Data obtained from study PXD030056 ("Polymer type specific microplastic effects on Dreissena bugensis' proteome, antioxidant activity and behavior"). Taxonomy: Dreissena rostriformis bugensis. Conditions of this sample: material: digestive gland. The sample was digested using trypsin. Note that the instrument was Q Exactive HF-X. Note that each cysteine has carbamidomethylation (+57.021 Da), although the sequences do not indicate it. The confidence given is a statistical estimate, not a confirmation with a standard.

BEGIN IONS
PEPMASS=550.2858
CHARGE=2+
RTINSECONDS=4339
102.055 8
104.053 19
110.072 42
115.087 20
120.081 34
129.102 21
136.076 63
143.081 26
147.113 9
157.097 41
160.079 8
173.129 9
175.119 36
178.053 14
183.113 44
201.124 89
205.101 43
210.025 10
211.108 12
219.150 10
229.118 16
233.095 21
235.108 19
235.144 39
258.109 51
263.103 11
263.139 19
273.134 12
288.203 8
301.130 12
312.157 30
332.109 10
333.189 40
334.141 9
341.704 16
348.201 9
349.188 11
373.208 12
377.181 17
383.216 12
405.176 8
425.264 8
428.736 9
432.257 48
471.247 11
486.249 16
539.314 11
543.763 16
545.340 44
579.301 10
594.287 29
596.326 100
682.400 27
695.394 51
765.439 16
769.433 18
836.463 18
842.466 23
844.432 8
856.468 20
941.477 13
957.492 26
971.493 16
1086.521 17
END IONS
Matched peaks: 175.119 y_1; 288.203 y_2; 425.264 y_3; 596.326 y_5; 695.394 y_6; 348.201 y_6²⁺; 842.466 y_7; 957.492 y_8; 143.081 b_2; 258.109 b_3; 405.176 b_4; 579.301 y_5-NH3; 115.087 a_2; 377.181 a_4; 334.141 internal ADF; 110.072 imm. H; 120.081 imm. F
Rank 1: AADFVGNHIR
Match confidence: high, 99%
PTMs: none; Monoisotopic mass: 1098.5570 Da; Precursor error: +0.0 ppm; Share of listed intensity explained: 32%; Bond coverage: 7 of 9; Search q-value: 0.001; Specificity: one end was not made by the enzyme; Order not shown by the fragments: G6-N7